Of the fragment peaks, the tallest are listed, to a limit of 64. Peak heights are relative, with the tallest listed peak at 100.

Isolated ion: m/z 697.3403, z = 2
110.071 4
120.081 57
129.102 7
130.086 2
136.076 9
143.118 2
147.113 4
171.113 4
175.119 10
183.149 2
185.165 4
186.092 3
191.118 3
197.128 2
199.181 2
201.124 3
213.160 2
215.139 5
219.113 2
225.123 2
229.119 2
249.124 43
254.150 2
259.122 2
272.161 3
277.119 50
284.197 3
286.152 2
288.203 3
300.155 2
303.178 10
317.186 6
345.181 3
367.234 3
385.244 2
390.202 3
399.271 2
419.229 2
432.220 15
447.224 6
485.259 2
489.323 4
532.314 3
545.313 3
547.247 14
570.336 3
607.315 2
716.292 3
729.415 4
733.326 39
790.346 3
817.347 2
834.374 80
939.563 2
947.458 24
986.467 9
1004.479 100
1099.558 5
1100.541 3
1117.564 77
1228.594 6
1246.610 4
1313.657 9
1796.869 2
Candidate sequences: {"FELGLTWDEQR": 0.99}
Modified residues: none
Formula: C63H92N16O20
Matched intensity: 84%
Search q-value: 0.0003
Observed mass: 1392.666 Da
Residues the ladder does not order: none
Assignments: 175.119 [y1 +R], 303.178 [y2 +Q], 432.220 [y3 +E], 547.247 [y4 +D], 733.326 [y5 +W], 834.374 [y6 +T], 947.458 [y7 +L], 1004.479 [y8 +G], 1117.564 [y9 +L], 1246.610 [y10 +E], 277.119 [b2 +FE], 390.202 [b3 +L], 447.224 [b4 +G], 286.152 [y2-NH3], 817.347 [y6-NH3], 986.467 [y8-H2O], 1099.558 [y9-H2O], 1100.541 [y9-NH3], 1228.594 [y10-H2O], 249.124 [a2], 419.229 [a4], 143.118 [LG-CO internal], 171.113 [LG internal], 197.128 [LT-H2O internal], 215.139 [LT internal], 254.150 [GLT-H2O internal], 272.161 [GLT internal], 284.197 [LGL internal], 300.155 [ELG internal], 385.244 [LGLT internal], 120.081 [immonium F]

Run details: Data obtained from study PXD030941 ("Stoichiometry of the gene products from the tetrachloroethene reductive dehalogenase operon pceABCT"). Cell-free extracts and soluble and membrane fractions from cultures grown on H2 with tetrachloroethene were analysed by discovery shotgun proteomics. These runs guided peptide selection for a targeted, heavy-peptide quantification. The protease used was trypsin. Mass spectrometer used: Orbitrap Exploris 480.